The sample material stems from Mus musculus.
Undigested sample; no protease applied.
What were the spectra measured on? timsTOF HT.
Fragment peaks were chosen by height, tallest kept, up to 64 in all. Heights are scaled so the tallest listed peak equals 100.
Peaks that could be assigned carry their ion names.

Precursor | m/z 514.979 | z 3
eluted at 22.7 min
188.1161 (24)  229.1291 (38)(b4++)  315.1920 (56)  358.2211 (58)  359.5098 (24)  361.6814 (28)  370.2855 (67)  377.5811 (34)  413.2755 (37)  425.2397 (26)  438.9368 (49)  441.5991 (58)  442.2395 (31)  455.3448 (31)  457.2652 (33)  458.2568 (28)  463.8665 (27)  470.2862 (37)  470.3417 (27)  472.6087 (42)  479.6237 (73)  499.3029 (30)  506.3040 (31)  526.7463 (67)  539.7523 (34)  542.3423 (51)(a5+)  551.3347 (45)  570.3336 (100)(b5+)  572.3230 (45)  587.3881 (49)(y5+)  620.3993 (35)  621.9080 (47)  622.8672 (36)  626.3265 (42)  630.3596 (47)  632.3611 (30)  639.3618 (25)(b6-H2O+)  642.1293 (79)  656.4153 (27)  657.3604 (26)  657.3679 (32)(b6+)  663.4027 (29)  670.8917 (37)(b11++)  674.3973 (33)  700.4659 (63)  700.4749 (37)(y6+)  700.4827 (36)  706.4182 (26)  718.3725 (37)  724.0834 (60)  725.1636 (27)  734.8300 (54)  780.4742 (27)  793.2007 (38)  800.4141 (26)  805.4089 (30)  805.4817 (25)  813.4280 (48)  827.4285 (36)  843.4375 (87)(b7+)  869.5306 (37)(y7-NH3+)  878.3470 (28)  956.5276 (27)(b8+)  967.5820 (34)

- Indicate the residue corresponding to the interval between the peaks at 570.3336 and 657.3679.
  Measured gap 87.0343 versus residue mass 87.0320: a match to serine (S).

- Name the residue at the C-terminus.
  Alanine (A)

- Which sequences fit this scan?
  #1 ARTQLSWLKKQLA - 0.99

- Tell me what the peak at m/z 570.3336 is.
  Peak at m/z 570.3336, assigned b5+: the first 5 residues (ARTQL), charge 1+.